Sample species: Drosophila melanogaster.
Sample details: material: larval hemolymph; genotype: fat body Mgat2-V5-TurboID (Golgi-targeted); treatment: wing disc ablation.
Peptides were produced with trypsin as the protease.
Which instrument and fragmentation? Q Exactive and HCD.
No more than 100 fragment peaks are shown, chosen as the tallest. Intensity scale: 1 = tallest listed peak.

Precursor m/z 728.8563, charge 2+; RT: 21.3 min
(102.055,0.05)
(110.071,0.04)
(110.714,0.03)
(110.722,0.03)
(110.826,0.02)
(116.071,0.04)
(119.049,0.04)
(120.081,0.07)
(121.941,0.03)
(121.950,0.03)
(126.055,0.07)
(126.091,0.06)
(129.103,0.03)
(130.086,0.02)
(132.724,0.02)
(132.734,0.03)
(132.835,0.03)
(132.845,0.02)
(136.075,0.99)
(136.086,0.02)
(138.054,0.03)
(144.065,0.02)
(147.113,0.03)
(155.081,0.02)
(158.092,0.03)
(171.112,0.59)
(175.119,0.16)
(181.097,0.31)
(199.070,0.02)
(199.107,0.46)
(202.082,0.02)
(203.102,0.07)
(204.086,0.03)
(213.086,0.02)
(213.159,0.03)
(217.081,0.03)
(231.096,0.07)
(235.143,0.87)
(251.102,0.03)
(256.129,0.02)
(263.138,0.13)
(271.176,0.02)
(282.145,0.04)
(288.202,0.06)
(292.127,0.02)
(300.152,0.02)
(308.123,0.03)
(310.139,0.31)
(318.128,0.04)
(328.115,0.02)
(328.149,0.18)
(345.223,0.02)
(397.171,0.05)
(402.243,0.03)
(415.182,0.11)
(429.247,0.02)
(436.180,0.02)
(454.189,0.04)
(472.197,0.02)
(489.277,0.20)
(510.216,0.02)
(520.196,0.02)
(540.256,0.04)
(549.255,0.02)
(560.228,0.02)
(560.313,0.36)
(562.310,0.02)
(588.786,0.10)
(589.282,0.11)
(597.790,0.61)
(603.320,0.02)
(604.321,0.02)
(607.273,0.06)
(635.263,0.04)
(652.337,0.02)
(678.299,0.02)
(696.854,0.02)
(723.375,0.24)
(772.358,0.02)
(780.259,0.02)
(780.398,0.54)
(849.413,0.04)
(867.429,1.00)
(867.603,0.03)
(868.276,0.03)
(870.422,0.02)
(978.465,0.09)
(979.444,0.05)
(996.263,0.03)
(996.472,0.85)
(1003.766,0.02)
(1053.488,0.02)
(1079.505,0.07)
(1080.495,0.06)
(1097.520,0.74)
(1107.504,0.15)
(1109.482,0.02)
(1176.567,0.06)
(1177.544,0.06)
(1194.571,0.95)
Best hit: YVPTESGYASNLR
Posterior probability: 0.99
Chemical formula: C64H97N17O22; Explained intensity: 87%; Cleavages seen: 11 of 12; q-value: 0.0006; Protein match: Larval serum protein 2 (Lsp2, Q24388); Residues: 288-300; Precursor neutral mass: 1455.698 Da; Peptide ends: one end was not made by the enzyme
Labelled peaks:
175.12	y1
288.20	y2
402.24	y3
489.28	y4
560.31	y5
723.38	y6
780.40	y7
867.43	y8
996.47	y9
1097.52	y10
1194.57	y11
597.79	y11²⁺
263.14	b2
158.09	y1-NH3
271.18	y2-NH3
849.41	y8-H2O
978.47	y9-H2O
979.44	y9-NH3
1079.51	y10-H2O
1080.50	y10-NH3
540.26	y10-H2O²⁺
1176.57	y11-H2O
1177.54	y11-NH3
588.79	y11-H2O²⁺
589.28	y11-NH3²⁺
235.14	a2
171.11	int. PT-CO
181.10	int. PT-H2O
199.07	int. ES-H2O
199.11	int. PT
202.08	int. SN
203.10	int. TE-CO
213.09	int. TE-H2O
217.08	int. ES
231.10	int. TE
292.13	int. GYA
308.12	int. SGY
310.14	int. PTE-H2O
318.13	int. TES
328.15	int. PTE
415.18	int. PTES
436.18	int. YASN
635.26	int. PTESGY
102.06	imm(E)
136.08	imm(Y)